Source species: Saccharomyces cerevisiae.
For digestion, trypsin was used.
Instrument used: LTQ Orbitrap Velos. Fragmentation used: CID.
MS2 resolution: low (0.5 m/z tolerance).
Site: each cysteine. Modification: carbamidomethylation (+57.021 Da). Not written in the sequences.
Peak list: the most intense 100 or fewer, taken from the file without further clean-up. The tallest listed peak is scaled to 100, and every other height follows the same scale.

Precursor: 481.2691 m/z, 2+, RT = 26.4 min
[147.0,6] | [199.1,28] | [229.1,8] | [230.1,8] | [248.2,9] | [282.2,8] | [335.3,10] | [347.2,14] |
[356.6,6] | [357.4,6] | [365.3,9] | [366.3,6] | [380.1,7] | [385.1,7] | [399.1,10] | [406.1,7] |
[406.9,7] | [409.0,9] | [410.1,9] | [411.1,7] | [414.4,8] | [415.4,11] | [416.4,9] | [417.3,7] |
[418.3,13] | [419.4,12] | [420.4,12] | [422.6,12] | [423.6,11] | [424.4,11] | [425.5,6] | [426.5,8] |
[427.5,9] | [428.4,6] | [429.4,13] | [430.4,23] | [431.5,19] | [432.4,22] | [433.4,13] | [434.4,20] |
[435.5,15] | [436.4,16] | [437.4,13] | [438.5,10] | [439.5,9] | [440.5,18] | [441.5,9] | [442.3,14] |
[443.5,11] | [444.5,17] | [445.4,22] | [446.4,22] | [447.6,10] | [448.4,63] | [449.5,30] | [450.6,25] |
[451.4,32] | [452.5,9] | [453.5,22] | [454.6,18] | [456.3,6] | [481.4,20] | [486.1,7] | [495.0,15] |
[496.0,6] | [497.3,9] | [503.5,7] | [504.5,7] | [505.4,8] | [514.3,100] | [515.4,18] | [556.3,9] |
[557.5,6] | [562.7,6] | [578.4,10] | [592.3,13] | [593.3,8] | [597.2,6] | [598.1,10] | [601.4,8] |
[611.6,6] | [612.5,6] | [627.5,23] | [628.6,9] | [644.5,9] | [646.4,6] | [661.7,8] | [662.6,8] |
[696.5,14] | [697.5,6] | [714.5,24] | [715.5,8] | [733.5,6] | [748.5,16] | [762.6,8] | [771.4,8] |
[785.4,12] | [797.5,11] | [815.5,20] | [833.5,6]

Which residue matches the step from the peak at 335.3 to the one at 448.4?
Measured gap 113.1 versus residue mass 113.1: a match to leucine or isoleucine (L/I).

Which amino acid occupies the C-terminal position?
Lysine [K].

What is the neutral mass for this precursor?
960.524 Da, the result of (m/z minus 1.00728) times 2.

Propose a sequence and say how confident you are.
RELDLSTK
Conf.: 99%

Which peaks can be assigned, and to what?
248.2: y2
335.3: y3
448.4: y4
514.3: b4
515.4: b4 isotope
627.5: b5
628.6: b5 isotope
696.5: b6-H2O
714.5: b6
715.5: b6 isotope
797.5: b7-H2O
815.5: b7